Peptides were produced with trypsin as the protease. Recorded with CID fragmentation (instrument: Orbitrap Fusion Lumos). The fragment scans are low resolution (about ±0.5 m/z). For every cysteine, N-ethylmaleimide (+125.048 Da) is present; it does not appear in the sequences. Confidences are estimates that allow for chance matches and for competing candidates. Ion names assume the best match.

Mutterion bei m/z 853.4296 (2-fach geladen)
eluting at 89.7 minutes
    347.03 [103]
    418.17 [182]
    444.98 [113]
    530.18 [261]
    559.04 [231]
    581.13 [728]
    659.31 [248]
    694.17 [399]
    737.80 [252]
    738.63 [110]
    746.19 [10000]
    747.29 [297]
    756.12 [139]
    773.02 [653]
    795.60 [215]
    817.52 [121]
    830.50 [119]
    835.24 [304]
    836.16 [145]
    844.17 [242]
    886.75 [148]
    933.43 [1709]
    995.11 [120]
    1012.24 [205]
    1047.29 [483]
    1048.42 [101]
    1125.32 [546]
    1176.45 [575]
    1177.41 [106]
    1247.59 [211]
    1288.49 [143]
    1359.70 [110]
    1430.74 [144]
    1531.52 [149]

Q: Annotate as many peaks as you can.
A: 746.19 (y14²⁺); 933.43 (y9); 581.13 (y5); 773.02 (b7); 1176.45 (y11); 1125.32 (b11); 1047.29 (y10); 694.17 (y6); 530.18 (b5); 659.31 (b6); 844.17 (precursor-H2O²⁺); 795.60 (y15²⁺); 1247.59 (y12); 1012.24 (b10); 418.17 (y4); 1531.52 (b15); 1288.49 (b12); 1177.41 (y11 13C); 347.03 (y3); 1048.42 (y10 13C)

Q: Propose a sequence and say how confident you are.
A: DVPFAENPAAIYAATR, 0.99